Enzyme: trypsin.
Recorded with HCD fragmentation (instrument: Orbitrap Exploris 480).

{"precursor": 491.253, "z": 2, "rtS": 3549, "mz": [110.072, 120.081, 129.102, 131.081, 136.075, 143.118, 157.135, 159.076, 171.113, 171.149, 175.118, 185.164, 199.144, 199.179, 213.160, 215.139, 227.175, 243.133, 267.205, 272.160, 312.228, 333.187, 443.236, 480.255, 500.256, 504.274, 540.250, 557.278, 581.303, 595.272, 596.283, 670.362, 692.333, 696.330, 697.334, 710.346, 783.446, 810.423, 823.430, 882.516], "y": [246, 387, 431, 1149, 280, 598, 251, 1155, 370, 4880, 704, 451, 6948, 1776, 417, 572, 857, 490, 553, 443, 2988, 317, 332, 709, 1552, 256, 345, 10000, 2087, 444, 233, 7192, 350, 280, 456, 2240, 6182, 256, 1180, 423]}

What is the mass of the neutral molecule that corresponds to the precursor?
The m/z less the proton mass (1.00728), all multiplied by 2, is 980.491 Da.

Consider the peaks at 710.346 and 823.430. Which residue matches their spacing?
The gap amounts to 113.084; the matching residue is leucine or isoleucine (L/I) at residue mass 113.084.

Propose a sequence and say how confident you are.
SALETFASR
ID confidence: near certain
Alternative assignments: nothing close

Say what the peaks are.
175.118 y1, 333.187 y3, 480.255 y4, 581.303 y5, 710.346 y6, 823.430 y7, 159.076 b2, 272.160 b3, 692.333 y6-H2O, 131.081 a2, 120.081 Imm-F
Apparently also in the isolation window: VVILGGGPNR [z=2] - 199.144 b2, 312.228 b3, 443.236 y4, 500.256 y5, 557.278 y6, 670.362 y7, 783.446 y8, 882.516 y9